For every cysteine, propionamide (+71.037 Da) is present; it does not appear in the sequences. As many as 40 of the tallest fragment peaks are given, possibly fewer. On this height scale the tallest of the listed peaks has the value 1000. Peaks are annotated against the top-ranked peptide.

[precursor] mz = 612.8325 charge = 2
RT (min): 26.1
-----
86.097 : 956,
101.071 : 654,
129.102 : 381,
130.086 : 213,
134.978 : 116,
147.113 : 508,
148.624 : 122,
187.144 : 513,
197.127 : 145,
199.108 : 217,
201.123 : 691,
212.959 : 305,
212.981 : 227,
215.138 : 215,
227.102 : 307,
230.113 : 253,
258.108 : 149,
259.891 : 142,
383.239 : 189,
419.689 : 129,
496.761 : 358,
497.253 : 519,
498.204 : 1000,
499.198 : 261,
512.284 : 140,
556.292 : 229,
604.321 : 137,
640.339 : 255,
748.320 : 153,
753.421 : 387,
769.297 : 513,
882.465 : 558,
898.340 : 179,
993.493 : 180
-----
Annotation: imm L/I at 86.097; imm Q at 101.071; y1-H2O+ at 129.102; y1-NH3+ at 130.086; y1+ at 147.113; a2+ at 187.144; b2-H2O+ at 197.127; b2+ at 215.138; TQ internal at 230.113; QE internal at 258.108; y3+ at 383.239; y8-H2O++ at 496.761; y8-NH3++ at 497.253; y4+ at 512.284; y9++ at 556.292; precursor-NH3++ at 604.321; y5+ at 640.339; y6+ at 753.421; y7+ at 882.465; y8-NH3+ at 993.493
Rank 1: LTQELQEHVK
Confidence in the match: confident
Calculated monoisotopic mass: 1223.6510 Da
Error: -0.5 ppm
Intensity explained: 61%
Backbone bonds with an ion: 8 of 9
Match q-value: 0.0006
Source protein: medium-chain acyl-CoA ligase (ACSM5, E1BHV3)
Protein positions: 532-541
Precursor neutral mass: 1223.650 Da
Order not fixed by the main ion series: H8-V9

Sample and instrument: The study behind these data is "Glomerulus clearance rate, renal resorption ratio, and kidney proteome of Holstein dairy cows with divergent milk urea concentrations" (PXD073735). Sample organism: Bos taurus. Recorded for this sample: strain: German Holstein; material: kidney cortex and medulla; medium: total mixed ration, 15% crude protein. The digest was prepared with trypsin. Analysis was carried out on Q Exactive HF.